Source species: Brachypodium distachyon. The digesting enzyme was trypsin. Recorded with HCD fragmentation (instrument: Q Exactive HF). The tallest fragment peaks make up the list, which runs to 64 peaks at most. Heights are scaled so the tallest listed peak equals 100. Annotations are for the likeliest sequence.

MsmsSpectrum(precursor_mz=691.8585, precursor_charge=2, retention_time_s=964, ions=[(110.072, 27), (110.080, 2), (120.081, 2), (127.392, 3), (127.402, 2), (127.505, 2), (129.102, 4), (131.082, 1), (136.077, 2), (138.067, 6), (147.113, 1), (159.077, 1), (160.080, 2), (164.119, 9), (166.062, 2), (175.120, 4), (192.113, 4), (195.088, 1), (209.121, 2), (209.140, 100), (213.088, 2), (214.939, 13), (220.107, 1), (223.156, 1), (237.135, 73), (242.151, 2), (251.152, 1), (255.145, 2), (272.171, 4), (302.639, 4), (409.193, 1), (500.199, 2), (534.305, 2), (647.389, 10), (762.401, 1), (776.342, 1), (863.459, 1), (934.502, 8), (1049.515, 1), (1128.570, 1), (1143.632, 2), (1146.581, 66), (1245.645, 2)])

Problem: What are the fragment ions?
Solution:
y1	175.120
y2	272.171
y4	534.305
y5	647.389
y6	762.401
y7	863.459
y8	934.502
y9	1049.515
y10	1146.581
y11	1245.645
b2	237.135
y2-NH3	255.145
y10-H2O	1128.570
a2	209.140
int(PD)	213.088
int(PDATD)	500.199
immonium H	110.072
immonium Y	136.077

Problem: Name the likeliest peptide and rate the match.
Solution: HVPDATDIYVPR
ID confidence: confident, 99%
Also possible: -

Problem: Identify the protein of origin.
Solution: Amine oxidase domain-containing protein (BRADI_3g20677v3, A0A0Q3I6A4), residues 395 to 406.